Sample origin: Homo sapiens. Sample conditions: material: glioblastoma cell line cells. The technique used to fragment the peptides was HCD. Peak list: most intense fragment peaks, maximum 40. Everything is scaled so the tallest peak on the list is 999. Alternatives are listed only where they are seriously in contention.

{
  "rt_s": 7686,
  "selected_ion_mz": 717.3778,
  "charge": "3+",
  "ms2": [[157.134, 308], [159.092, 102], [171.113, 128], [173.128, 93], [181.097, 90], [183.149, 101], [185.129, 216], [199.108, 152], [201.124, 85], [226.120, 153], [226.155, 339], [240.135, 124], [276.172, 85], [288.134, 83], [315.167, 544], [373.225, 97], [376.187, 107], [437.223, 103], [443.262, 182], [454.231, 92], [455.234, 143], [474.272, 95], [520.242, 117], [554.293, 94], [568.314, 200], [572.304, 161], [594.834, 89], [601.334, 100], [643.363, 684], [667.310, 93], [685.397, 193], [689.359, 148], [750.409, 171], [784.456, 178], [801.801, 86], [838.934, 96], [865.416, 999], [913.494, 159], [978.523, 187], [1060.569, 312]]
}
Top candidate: PTFKFEDPKFEVIEKPQA, 99%
Theoretical neutral mass: 2149.1096 Da
Mass error: +0.9 ppm
Organism: Homo sapiens
Observed mass: 2149.112 Da
Order not fixed by the main ion series: P1-T2, F3-K4, F5-D7, P16-A18
Assigned peaks:
315.167 → y3
443.262 → y4
572.304 → y5
685.397 → y6
784.456 → y7
913.494 → y8
1060.569 → y9
594.834 → y10²⁺
643.363 → y11²⁺
838.934 → y14²⁺
199.108 → b2
474.272 → b4
865.416 → b7
554.293 → y5-H2O
181.097 → b2-H2O
171.113 → a2
226.120 → PQ internal
226.155 → PK internal
276.172 → FK internal
373.225 → PKF internal
376.187 → FEV internal
520.242 → KFED internal
601.334 → PKFEV internal